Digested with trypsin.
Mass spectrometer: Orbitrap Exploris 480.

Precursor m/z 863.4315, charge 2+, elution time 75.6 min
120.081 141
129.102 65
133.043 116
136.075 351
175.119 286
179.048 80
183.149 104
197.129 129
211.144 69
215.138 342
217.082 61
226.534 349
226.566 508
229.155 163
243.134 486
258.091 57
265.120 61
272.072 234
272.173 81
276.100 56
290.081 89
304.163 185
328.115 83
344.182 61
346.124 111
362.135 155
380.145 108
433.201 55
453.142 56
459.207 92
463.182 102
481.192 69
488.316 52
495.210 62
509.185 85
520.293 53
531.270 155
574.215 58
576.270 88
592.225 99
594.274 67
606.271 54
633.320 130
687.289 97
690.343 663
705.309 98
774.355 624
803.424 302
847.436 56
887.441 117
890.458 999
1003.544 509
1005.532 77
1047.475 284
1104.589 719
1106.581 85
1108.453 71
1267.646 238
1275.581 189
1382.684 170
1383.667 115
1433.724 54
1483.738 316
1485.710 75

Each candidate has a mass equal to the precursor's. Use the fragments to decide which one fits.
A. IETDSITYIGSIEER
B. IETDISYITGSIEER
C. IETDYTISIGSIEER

Option: C; peptide: IETDYTISIGSIEER.

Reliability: 0.99
Fragment matches:
175.12: y1
304.16: y2
433.20: y3
633.32: y5
690.34: y6
803.42: y7
890.46: y8
1003.54: y9
1104.59: y10
1267.65: y11
1382.68: y12
1483.74: y13
243.13: b2
344.18: b3
459.21: b4
705.31: b6-H2O
215.14: a2
217.08: internal TD
265.12: internal YT
328.12: internal ETD-H2O
346.12: internal ETD
362.14: internal TDY-H2O
380.15: internal TDY
481.19: internal TDYT
509.19: internal ETDY
136.08: Y immonium